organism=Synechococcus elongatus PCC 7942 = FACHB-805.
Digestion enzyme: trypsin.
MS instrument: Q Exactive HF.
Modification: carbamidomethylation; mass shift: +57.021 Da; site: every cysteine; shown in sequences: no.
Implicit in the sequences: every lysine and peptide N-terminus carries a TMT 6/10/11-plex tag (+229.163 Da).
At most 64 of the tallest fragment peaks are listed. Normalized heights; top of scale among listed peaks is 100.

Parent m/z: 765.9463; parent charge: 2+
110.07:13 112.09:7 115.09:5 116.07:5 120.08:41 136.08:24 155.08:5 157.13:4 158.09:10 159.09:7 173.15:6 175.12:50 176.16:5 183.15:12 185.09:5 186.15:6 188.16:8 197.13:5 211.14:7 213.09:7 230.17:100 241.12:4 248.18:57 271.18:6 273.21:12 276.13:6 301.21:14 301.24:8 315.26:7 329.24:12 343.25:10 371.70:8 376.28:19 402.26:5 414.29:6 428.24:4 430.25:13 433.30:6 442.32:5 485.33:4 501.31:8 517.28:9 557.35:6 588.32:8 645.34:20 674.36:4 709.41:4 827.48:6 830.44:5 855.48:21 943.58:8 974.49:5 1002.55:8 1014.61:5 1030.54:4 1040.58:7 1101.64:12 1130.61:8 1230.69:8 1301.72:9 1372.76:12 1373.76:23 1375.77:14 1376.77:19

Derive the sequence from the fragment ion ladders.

Since the precursor at m/z 765.9463 has charge 2+, its neutral mass is 1529.878 Da.

y series, read from the C-terminus, starting from water plus a proton (19.018):
y1 175.12: +156.10 = R
y(n) 943.58: +768.46 = an unassigned stretch
y(n) 1014.61: +71.03 = A
y(n) 1101.64: +87.03 = S
y(n) 1230.69: +129.05 = E
Between the last y ion and the whole peptide (MH+): 300.20 = A with the terminal +229.16

Stepping through the b ions from the N-terminus, beginning from a proton (1.007):
b1 301.21: +300.20 = A with the terminal +229.16
b2 430.25: +129.04 = E
b3 517.28: +87.03 = S
b4 588.32: +71.04 = A
b5 645.34: +57.02 = G
b7 855.48: +210.14 = perhaps L/I + P (order unknown)
b8 1002.55: +147.07 = F
b9 1130.61: +128.06 = Q
MH+ - H2O - last b ion: 382.26 = an unassigned stretch

Given the precursor mass, the b ion at 1130.61 and the y ion at 175.12 break bonds that are 226.16 apart: a mass that would fit L/I + L/I

That gives AESAG[gap 210.14]FQ[gap 226.16]R; these steps do not settle the rest.

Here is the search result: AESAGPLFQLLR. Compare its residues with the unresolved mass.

210.14 Da is PL, whose residues add up to 210.137.
226.16 Da is LL, whose residues add up to 226.168.
Its calculated mass is 1529.877 Da, and the precursor gives 1529.878.

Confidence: 0.99
Annotated peaks: cleaved tag 230.17, y1 175.12, immonium F 120.08, b7 855.48, b5 645.34, b1 301.21, b2 430.25, a1 273.21, y10 1101.64, y1-NH3 158.09, b3 517.28, b8 1002.55, b4 588.32, b9 1130.61, y11 1230.69, y8 943.58, immonium R-NH3 112.09, y2-NH3 271.18, a7 827.48, y9 1014.61, a2 402.26